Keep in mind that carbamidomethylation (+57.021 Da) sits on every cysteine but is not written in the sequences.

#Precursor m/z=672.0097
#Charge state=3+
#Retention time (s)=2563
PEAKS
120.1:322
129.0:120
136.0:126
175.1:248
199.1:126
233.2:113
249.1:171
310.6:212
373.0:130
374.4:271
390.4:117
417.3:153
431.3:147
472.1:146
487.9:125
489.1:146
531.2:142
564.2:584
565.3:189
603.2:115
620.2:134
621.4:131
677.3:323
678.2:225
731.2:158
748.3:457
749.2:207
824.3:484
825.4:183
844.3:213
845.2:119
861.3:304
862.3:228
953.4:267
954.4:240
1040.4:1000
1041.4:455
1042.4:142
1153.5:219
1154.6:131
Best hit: QNM(+15.99)VMQIISEFIFLER (confidence 0.99)
Mods: oxidation on M3 | Precursor error: +0.5 ppm | Backbone bonds with an ion: 11 of 15 | Protein match: Integrator complex subunit 15 (IntS15, Q9VPF9)
Explained peaks: 120.1: Imm-F; 175.1: y1; 310.6: b5^2+; 373.0: b3-17; 417.3: y3; 431.3: b7^2+; 472.1: b4-17; 487.9: b8^2+; 489.1: b4; 531.2: b9^2+; 564.2: y4; 565.3: y4 isotope; 603.2: b5-17; 620.2: b5; 677.3: y5; 731.2: b6-17; 748.3: b6; 749.2: b6 isotope; 824.3: y6; 825.4: y6 isotope; 844.3: b7-17; 845.2: b7-17 isotope; 861.3: b7; 953.4: y7; 1040.4: y8; 1041.4: y8 isotope; 1153.5: y9; 1154.6: y9 isotope

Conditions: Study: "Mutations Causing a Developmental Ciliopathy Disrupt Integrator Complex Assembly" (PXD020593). Species in the dataset: Drosophila melanogaster and Homo sapiens. Conditions of this sample: strain: S2. Peptides were generated by digestion with trypsin. Tandem mass spectra were obtained on Orbitrap Fusion. Fragment masses are of low resolution, good to about 0.5 m/z.